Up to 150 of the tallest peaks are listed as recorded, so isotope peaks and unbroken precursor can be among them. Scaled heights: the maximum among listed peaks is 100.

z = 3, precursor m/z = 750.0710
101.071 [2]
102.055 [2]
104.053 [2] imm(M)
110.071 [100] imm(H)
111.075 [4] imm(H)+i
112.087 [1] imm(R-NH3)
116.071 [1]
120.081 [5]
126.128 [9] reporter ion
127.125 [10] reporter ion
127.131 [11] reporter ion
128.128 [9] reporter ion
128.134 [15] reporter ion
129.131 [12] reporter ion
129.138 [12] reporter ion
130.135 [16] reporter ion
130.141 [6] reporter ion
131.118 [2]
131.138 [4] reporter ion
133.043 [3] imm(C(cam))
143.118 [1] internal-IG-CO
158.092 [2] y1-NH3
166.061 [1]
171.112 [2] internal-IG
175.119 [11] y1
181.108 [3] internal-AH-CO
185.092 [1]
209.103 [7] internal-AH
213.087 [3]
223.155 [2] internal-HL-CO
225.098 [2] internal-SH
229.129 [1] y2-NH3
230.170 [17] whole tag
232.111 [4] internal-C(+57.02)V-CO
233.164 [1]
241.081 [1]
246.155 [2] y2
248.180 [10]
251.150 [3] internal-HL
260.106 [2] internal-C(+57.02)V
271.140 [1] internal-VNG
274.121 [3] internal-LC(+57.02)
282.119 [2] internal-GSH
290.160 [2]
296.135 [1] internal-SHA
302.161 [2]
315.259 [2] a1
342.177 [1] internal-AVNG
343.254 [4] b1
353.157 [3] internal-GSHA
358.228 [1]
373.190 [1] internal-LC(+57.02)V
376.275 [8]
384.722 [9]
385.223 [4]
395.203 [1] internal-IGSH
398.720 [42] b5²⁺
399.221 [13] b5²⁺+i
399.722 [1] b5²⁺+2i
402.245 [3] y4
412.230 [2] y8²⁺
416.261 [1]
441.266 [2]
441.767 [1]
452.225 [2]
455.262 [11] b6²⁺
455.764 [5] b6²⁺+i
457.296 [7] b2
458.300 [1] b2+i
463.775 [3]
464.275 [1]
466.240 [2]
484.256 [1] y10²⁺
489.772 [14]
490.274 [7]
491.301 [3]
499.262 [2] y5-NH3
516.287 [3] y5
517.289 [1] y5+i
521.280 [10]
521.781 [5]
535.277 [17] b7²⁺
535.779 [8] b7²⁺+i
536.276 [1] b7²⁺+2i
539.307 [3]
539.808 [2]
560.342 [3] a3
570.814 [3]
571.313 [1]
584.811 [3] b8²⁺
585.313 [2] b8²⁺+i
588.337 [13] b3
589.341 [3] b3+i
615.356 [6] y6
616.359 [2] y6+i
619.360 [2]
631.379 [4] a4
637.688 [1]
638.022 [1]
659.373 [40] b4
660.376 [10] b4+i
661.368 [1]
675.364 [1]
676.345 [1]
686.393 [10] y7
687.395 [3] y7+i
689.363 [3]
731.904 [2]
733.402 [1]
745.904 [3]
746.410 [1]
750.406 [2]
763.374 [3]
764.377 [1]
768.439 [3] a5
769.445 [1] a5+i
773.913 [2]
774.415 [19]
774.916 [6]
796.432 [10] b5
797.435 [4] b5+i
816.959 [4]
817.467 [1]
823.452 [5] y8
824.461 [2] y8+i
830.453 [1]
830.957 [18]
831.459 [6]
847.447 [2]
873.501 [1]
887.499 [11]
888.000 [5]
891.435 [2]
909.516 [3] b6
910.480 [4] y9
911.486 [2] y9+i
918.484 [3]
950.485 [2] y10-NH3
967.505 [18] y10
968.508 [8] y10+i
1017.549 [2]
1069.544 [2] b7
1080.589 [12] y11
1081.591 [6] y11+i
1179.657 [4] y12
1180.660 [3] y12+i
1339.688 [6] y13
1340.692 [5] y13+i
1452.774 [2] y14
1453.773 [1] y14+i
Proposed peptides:
#1 (+229.16)-INMAHLC(+57.02)VIGSHAVNGVAR [0.99]
Modified residues: a TMT 6/10/11-plex tag on the N-terminus and carbamidomethylation on C7 | Formula: C93[13C]4H163N30[15N]O26S2 | Monoisotopic mass: 2247.1932 Da | Cleavages seen: 17 of 18 | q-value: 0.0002 | Observed mass: 2247.191 Da

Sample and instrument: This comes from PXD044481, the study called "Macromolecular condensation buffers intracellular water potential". Source organism: Mus musculus. The digesting enzyme was trypsin. The instrument was Q Exactive, and the fragmentation method was HCD.